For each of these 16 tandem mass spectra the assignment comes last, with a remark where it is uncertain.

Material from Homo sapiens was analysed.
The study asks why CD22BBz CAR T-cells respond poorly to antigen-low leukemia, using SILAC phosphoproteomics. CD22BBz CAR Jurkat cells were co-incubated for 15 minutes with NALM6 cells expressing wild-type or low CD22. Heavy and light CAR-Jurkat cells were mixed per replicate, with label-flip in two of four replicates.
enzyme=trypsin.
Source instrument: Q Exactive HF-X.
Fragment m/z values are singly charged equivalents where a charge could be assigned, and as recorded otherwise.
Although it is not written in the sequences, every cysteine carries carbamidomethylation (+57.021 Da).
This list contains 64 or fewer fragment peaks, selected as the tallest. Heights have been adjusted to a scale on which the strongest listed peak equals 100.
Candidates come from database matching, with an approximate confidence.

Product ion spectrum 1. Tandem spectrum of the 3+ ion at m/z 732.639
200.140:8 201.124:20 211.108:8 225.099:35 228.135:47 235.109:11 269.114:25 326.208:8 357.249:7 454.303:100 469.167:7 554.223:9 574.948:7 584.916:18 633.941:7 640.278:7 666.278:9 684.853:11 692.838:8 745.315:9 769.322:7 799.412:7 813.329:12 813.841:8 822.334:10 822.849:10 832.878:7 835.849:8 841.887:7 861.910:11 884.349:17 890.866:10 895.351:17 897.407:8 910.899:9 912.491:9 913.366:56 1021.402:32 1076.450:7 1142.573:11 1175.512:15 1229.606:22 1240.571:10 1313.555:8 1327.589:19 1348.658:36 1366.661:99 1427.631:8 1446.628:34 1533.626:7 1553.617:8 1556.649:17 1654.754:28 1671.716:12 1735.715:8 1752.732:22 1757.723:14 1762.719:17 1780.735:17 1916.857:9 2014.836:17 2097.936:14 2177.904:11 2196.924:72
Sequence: LNLSHS[+79.9663]ETNVHDESHFSY (confidence 70%); LNLSHSET[+79.9663]NVHDESHFSY (confidence 25%)
From protein: Inactive tyrosine-protein kinase PRAG1 (PRAG1, Q86YV5)
Protein positions: 847-864
Organism: Homo sapiens
Peak assignments for the first candidate: 200.140 a2+ | 211.108 b2-NH3+ | 228.135 b2+ | 269.114 y2+ | 469.167 int HDES | 640.278 y5+ | 769.322 y6+ | 813.329 b14-H2O++ | 813.841 b14-NH3++ | 822.334 b14++ | 835.849 y14-H3PO4++ | 841.887 b15-H3PO4++ | 884.349 y7+ | 890.866 b15++ | 1021.402 y8+ | 1076.450 b9+ | 1175.512 b10+ | 1533.626 y13-H3PO4+ | 1556.649 b13+ | 1752.732 a15+ | 1757.723 y15-H3PO4+ | 1762.719 b15-H2O+ | 1780.735 b15+ | 1916.857 b17-H3PO4+ | 2014.836 b17+

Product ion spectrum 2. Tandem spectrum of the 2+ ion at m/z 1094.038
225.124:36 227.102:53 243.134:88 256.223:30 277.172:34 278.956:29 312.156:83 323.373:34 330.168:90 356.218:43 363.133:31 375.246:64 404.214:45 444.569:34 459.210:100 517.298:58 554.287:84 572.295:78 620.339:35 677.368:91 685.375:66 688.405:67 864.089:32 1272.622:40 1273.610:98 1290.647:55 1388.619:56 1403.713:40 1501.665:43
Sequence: ISELEIINSS[+79.9663]FENILQEK with an M+1 precursor (confidence 75%); ISELEIINS[+79.9663]SFENILQEK with an M+1 precursor (confidence 10%)
From protein: Centromere protein F (CENPF, P49454)
Protein positions: 2408-2425
Organism: Homo sapiens
Peak assignments for the first candidate: 225.124 int EL-H2O | 243.134 int EL | 312.156 b3-H2O+ | 330.168 b3+ | 356.218 int LEI | 404.214 y3+ | 459.210 int SELE | 517.298 y4+ | 554.287 b5-H2O+ | 572.295 b5+ | 685.375 b6+ | 1290.647 y11-H3PO4+ | 1388.619 y11+ | 1403.713 y12-H3PO4+ | 1501.665 y12+

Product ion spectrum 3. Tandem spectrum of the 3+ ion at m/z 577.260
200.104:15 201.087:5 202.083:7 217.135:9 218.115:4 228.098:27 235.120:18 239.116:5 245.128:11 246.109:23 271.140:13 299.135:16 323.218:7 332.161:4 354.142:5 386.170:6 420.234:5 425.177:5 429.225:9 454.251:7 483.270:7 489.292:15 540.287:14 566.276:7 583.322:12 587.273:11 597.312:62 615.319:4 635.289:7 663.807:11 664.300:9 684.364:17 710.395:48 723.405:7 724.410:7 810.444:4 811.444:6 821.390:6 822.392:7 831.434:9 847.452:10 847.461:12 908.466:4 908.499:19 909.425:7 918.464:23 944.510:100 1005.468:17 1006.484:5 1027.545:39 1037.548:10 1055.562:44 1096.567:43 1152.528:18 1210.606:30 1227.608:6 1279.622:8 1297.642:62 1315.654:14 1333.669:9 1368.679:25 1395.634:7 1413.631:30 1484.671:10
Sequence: SGTASGGST[+79.9663]PHLGGPGPGR (confidence 75%); SGTASGGS[+79.9663]TPHLGGPGPGR (confidence 25%)
From protein: B-cell lymphoma/leukemia 11B (BCL11B, Q9C0K0)
Protein positions: 768-786
Organism: Homo sapiens
Peak assignments for the first candidate: 202.083 int SGG | 218.115 a3+ | 228.098 b3-H2O+ | 235.120 int PH | 246.109 b3+ | 299.135 b4-H2O+ | 386.170 b5-H2O+ | 483.270 y5+ | 540.287 y6+ | 597.312 y7+ | 635.289 y13++ | 663.807 y14++ | 710.395 y8+ | 847.452 y9+ | 944.510 y10+ | 1027.545 y11-H3PO4+ | 1315.654 y15-H3PO4+ | 1395.634 y15-H2O+ | 1413.631 y15+ | 1484.671 y16+

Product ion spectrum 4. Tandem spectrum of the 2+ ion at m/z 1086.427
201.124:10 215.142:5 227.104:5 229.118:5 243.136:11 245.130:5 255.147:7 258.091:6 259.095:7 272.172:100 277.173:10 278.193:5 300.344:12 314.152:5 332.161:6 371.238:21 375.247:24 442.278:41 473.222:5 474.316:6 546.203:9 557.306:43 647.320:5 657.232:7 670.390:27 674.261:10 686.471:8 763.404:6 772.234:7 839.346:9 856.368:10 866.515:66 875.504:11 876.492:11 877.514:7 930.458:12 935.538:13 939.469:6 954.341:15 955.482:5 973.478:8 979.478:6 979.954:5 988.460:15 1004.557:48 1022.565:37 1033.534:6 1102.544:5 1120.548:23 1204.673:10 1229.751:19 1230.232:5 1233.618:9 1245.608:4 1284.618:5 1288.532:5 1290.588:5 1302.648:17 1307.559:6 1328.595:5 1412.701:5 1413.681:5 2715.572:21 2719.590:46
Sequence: AGM[+15.9949]SS[+79.9663]NQS[+79.9663]ISS[+79.9663]PVLDAVPR (confidence 55%); AGM[+15.9949]S[+79.9663]SNQS[+79.9663]ISS[+79.9663]PVLDAVPR (confidence 40%)
From protein: Serine/arginine repetitive matrix protein 2 (SRRM2, Q9UQ35)
Protein positions: 1394-1412
Organism: Homo sapiens
Peak assignments for the first candidate: 201.124 int IS | 229.118 int LD | 255.147 y2-NH3+ | 258.091 b3-H2O+ | 272.172 y2+ | 371.238 y3+ | 442.278 y4+ | 546.203 b6-H3PO4+ | 557.306 y5+ | 670.390 y6+ | 674.261 b7-H3PO4+ | 772.234 b7+ | 866.515 y8+ | 935.538 y9-H3PO4+ | 954.341 b9-H3PO4+ | 1022.565 y10-H3PO4+ | 1120.548 y10+ | 1233.618 y11+ | 1302.648 y12-H3PO4+

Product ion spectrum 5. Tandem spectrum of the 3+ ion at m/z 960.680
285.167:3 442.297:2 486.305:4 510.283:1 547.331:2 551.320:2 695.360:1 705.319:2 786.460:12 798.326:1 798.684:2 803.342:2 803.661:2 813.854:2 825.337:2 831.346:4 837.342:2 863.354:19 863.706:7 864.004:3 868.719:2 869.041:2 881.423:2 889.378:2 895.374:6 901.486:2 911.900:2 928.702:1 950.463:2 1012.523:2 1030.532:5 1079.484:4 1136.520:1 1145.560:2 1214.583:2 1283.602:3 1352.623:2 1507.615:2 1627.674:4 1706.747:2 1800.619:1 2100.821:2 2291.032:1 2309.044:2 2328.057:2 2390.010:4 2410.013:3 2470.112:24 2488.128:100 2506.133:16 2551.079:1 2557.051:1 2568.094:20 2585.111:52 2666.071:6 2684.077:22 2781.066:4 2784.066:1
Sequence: RQPQGQGES[+79.9663]EGS[+79.9663]S[+79.9663]S[+79.9663]DEDGSRPLTR (confidence 85%)
Chemical formula: C99H166N36O56P4
From protein: Helicase SRCAP (SRCAP, Q6ZRS2)
Protein positions: 3042-3065
Organism: Homo sapiens
Peak assignments: 285.167 b2+ | 486.305 y4+ | 510.283 b4+ | 695.360 b6+ | 786.460 y7+ | 881.423 b8+ | 901.486 y8+ | 1012.523 y9-H2O+ | 1030.532 y9+ | 1079.484 b10-H3PO4+ | 1136.520 b11-H3PO4+ | 1145.560 y10+ | 1214.583 y11-H3PO4+

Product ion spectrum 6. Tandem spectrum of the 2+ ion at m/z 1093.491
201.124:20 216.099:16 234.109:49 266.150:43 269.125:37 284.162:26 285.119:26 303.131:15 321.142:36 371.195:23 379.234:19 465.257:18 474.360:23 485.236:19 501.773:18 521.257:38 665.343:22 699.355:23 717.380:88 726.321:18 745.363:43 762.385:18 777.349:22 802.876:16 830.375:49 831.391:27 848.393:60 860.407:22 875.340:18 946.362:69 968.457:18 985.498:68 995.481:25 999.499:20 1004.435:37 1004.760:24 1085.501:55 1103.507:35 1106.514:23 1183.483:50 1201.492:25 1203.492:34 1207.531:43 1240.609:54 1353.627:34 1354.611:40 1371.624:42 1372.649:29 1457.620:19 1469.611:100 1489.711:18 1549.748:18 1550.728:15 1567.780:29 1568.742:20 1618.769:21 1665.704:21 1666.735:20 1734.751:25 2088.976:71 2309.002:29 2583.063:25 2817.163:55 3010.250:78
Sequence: SSS[+79.9663]EPAVHAPGTPGNPVSLSTN (confidence 60%); SS[+79.9663]SEPAVHAPGTPGNPVSLSTN (confidence 20%); S[+79.9663]SSEPAVHAPGTPGNPVSLSTN (confidence 10%)
From protein: MICAL-like protein 1 (MICALL1, Q8N3F8)
Protein positions: 536-557
Organism: Homo sapiens
Peak assignments for the first candidate: 201.124 int SL | 216.099 y2-H2O+ | 234.109 y2+ | 266.150 int PVS-H2O | 269.125 int PGN | 284.162 int PVS | 303.131 y3-H2O+ | 321.142 y3+ | 521.257 y5+ | 717.380 y7+ | 777.349 b8-H3PO4+ | 848.393 b9-H3PO4+ | 875.340 b8+ | 946.362 b9+ | 985.498 y10+ | 1103.507 b12-H3PO4+ | 1183.483 b12-H2O+ | 1201.492 b12+ | 1240.609 y13+ | 1371.624 b15-H3PO4+ | 1469.611 b15+ | 1734.751 b18-H2O+

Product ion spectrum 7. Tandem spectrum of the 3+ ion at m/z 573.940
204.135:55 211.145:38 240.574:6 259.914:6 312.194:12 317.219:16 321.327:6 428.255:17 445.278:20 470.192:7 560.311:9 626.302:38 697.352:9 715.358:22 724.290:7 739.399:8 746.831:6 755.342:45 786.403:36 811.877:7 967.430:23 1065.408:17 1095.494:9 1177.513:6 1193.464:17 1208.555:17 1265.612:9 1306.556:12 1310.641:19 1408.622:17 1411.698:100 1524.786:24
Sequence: PITGGNARS[+79.9663]PEDQLGK (confidence 98%)
Chemical formula: C68H115N22O28P
From protein: Protein TASOR (TASOR, Q9UK61)
Protein positions: 919-934
Organism: Homo sapiens
Peak assignments: 204.135 y2+ | 211.145 b2+ | 312.194 b3+ | 317.219 y3+ | 428.255 y4-NH3+ | 445.278 y4+ | 470.192 int PEDQ | 560.311 y5+ | 746.831 y14-NH3++ | 755.342 y14++ | 786.403 y7+ | 811.877 y15++ | 1310.641 y13-H3PO4+ | 1408.622 y13+ | 1411.698 y14-H3PO4+ | 1524.786 y15-H3PO4+

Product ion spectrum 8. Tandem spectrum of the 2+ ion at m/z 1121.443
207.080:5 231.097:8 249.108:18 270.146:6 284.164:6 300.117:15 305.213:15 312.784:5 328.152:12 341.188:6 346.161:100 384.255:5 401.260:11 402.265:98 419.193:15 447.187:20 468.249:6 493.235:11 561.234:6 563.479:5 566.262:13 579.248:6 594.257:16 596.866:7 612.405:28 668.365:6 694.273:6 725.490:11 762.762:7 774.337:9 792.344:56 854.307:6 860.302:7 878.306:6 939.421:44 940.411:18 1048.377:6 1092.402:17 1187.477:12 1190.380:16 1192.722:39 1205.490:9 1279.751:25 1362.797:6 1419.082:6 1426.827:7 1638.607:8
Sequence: TSFDQDS[+79.9663]DVDIFPSDFPTE (confidence 98%)
Chemical formula: C95H133N20O41P
From protein: DNA topoisomerase 2-beta (TOP2B, Q02880)
Protein positions: 1575-1593
Organism: Homo sapiens
Peak assignments: 231.097 y2-H2O+ | 249.108 y2+ | 328.152 y3-H2O+ | 346.161 y3+ | 447.187 int FPSD | 493.235 y4+ | 561.234 b5-H2O+ | 579.248 b5+ | 694.273 b6+ | 774.337 y7-H2O+ | 792.344 y7+ | 878.306 b8-H3PO4+ | 939.421 y8+ | 1092.402 b10-H3PO4+ | 1190.380 b10+ | 1205.490 b11-H3PO4+

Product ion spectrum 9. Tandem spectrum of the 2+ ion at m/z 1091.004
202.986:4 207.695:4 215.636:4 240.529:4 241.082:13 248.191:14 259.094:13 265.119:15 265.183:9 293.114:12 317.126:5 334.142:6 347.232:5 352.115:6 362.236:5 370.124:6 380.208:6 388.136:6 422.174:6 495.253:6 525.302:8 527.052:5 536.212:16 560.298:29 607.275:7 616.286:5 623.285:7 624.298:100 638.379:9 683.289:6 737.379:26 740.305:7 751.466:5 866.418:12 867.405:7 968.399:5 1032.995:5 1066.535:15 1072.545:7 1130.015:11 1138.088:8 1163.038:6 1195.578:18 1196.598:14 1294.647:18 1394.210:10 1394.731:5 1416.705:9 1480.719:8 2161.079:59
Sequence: EYFGGFGEVESIELPM[+15.9949]DNK[+4.0251] (confidence 99%)
Chemical formula: C97H137[2H]4N21O34S
From protein: Heterogeneous nuclear ribonucleoprotein D0 (HNRNPD, Q14103)
Protein positions: 200-218
Organism: Homo sapiens
Peak assignments: 265.119 a2+ | 265.183 y2+ | 293.114 b2+ | 334.142 int FGE | 380.208 y3+ | 422.174 b3-H2O+ | 536.212 b5-H2O+ | 560.298 y5-CH4SO+ | 607.275 y5-NH3+ | 624.298 y5+ | 683.289 b6-H2O+ | 737.379 y6+ | 740.305 b7-H2O+ | 866.418 y7+ | 968.399 b9-H2O+ | 1066.535 y9+ | 1195.578 y10+ | 1294.647 y11+ | 1480.719 y13+

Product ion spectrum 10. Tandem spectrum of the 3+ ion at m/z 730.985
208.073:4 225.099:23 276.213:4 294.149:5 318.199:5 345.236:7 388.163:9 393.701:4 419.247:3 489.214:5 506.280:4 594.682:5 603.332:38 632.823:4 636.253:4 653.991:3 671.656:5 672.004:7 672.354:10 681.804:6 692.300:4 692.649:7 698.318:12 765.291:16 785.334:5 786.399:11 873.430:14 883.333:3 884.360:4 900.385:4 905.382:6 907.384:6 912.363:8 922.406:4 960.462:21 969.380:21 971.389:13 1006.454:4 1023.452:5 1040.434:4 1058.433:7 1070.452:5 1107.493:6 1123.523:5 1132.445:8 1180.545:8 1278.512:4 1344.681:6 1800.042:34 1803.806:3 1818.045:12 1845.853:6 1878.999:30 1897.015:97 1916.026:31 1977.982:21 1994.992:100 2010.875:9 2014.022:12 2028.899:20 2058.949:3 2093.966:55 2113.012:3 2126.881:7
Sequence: SHYTM[+15.9949]EFGYSSNSPSTHRS (confidence 85%)
Chemical formula: C92H131N27O34S
From protein: Low-density lipoprotein receptor-related protein 6 (LRP6, O75581)
Protein positions: 1496-1514
Organism: Homo sapiens
Peak assignments: 225.099 b2+ | 294.149 y5++ | 388.163 b3+ | 489.214 b4+ | 636.253 b5+ | 765.291 b6+ | 884.360 a7+ | 905.382 b8-CH4SO+ | 912.363 b7+ | 969.380 b8+ | 1132.445 b9+

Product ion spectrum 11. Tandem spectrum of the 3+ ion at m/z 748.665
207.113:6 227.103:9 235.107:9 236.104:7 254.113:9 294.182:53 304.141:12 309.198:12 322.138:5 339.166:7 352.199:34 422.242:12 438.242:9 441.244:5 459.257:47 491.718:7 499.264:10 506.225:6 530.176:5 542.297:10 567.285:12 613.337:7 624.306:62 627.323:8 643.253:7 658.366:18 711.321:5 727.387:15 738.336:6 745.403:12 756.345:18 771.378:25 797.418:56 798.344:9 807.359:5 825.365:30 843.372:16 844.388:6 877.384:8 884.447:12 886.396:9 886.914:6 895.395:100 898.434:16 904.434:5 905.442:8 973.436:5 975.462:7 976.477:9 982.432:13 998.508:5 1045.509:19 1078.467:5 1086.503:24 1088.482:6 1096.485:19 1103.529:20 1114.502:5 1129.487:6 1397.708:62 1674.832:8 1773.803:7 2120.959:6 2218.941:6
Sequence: S[+79.9663]PHQLLSPSSFSPSAT[+79.9663]PSQK with an M+1 precursor (confidence 95%)
Chemical formula: C91H145N25O37P2
From protein: DNA polymerase alpha subunit B (POLA2, Q14181)
Protein positions: 141-160
Organism: Homo sapiens
Peak assignments: 207.113 int SF-CO | 235.107 int SF | 304.141 b3-H3PO4+ | 322.138 b5++ | 441.244 y4-H2O+ | 459.257 y4+ | 491.718 y9++ | 506.225 int PSSFS | 530.176 b4+ | 542.297 y5-H3PO4+ | 613.337 y6-H3PO4+ | 643.253 b5+ | 658.366 b6-H3PO4+ | 711.321 y6+ | 738.336 b6-H2O+ | 745.403 b7-H3PO4+ | 756.345 b6+ | 797.418 y8-H3PO4+ | 798.344 y7+ | 825.365 b7-H2O+ | 843.372 b7+ | 877.384 y8-H2O+ | 884.447 y9-H3PO4+ | 895.395 y8+ | 982.432 y9+ | 1086.503 a10+ | 1096.485 b10-H2O+ | 1114.502 b10+ | 1129.487 y10+

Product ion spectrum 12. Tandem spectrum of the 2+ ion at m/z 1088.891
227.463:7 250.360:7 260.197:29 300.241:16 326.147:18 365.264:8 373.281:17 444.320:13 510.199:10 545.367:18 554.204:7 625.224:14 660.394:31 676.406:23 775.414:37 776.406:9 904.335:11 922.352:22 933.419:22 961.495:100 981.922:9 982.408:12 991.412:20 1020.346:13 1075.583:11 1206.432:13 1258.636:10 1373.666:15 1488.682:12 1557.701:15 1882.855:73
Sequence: GT[+79.9663]GQS[+79.9663]DDS[+79.9663]DIWDDTALIK (confidence 95%)
Chemical formula: C81H128N21O43P3
From protein: Survival motor neuron protein (SMN1, Q16637)
Protein positions: 24-41
Organism: Homo sapiens
Peak assignments: 260.197 y2+ | 326.147 b4-H3PO4+ | 373.281 y3+ | 444.320 y4+ | 545.367 y5+ | 660.394 y6+ | 775.414 y7+ | 961.495 y8+ | 1258.636 y11-H3PO4+ | 1373.666 y12-H3PO4+ | 1488.682 y13-H3PO4+

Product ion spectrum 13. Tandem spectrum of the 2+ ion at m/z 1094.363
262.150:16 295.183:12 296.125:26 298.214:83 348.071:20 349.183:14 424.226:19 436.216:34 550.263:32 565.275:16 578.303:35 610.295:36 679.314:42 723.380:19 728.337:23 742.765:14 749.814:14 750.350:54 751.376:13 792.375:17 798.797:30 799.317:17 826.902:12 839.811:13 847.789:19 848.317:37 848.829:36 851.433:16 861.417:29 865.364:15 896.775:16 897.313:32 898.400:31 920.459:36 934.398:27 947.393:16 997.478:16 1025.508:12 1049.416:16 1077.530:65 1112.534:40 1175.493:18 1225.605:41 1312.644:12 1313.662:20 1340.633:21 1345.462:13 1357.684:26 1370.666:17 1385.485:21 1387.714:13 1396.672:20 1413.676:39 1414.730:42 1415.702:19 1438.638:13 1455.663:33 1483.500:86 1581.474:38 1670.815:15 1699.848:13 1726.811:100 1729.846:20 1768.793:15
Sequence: VVVIS[+79.9663]S[+79.9663]S[+79.9663]EDS[+79.9663]DAENSSSR (confidence 98%)
Chemical formula: C73H126N22O47P4
From protein: Protein PML (PML, P29590)
Protein positions: 556-573
Organism: Homo sapiens
Peak assignments: 262.150 y2+ | 298.214 b3+ | 349.183 y3+ | 436.216 y4+ | 550.263 y5+ | 578.303 b5+ | 679.314 y6+ | 750.350 y7+ | 865.364 y8+ | 896.775 y15-H3PO4++ | 934.398 y9-H3PO4+ | 1049.416 y10-H3PO4+ | 1345.462 y12-H3PO4+

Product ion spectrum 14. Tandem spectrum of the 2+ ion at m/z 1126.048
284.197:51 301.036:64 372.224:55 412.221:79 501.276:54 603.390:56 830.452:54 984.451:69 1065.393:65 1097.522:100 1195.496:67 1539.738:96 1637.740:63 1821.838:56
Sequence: LASGTAISELIIEDNNAS[+79.9663]PQK (confidence 90%)
Chemical formula: C92H156N25O38P
From protein: Telomere-associated protein RIF1 (RIF1, Q5UIP0)
Protein positions: 2127-2147
Organism: Homo sapiens
Peak assignments: 372.224 y3+ | 412.221 b5-H2O+ | 1065.393 y9-NH3+ | 1097.522 y10-H3PO4+ | 1195.496 y10+ | 1637.740 y14+

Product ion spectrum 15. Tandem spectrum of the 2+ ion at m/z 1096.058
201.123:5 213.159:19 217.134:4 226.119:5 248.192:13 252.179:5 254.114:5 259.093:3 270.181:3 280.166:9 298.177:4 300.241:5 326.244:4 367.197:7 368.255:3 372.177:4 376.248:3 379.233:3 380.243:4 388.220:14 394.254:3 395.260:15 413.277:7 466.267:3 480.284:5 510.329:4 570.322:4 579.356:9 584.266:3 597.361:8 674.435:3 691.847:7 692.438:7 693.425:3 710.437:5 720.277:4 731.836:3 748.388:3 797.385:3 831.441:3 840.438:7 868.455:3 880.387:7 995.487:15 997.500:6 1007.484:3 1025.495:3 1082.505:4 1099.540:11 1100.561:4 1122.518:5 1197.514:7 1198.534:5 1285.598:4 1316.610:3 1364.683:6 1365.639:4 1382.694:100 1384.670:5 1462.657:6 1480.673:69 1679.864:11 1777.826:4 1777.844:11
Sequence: VLLSPSIPSVGQDQTLS[+79.9663]PGSK with an M+1 precursor (confidence 85%)
Chemical formula: C92H157N24O35P
From protein: Apoptosis-stimulating of p53 protein 2 (TP53BP2, Q13625)
Protein positions: 553-573
Organism: Homo sapiens
Peak assignments: 201.123 int LS | 213.159 b2+ | 280.166 int LSP-H2O | 298.177 int LSP | 326.244 b3+ | 388.220 y4+ | 413.277 b4+ | 510.329 b5+ | 570.322 y6-H3PO4+ | 579.356 b6-H2O+ | 584.266 int PSVGQD | 597.361 b6+ | 691.847 y14-H3PO4++ | 692.438 b7-H2O+ | 710.437 b7+ | 731.836 y14-H2O++ | 748.388 y15-H3PO4++ | 797.385 y15++ | 840.438 y17-H3PO4++ | 880.387 y8-NH3+ | 1099.540 y11-H3PO4+ | 1197.514 y11+ | 1382.694 y14-H3PO4+ | 1462.657 y14-H2O+ | 1480.673 y14+ | 1679.864 y17-H3PO4+ | 1777.844 y17+

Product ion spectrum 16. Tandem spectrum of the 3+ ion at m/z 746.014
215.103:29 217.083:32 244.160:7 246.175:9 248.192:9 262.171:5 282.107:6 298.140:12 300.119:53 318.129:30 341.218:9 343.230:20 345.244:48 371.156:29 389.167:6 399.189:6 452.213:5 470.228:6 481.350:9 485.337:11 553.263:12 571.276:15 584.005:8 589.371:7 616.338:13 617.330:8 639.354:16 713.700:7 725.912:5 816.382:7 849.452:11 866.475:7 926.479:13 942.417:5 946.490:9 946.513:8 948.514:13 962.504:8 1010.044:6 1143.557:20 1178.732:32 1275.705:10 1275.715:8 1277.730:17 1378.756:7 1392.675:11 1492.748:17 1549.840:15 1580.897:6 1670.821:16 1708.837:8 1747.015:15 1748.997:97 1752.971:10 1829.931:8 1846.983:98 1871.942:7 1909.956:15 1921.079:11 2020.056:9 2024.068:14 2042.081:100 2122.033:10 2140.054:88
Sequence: EVNAVNCNTS[+79.9663]WKITLFMK with an M+1 precursor (confidence 35%); EVNAVNCNT[+79.9663]SWKITLFMK with an M+1 precursor (confidence 15%); VS[+79.9663]TSNEDFSLKDDALAKTSK (confidence 10%)
Peak assignments for the first candidate: 639.354 y5+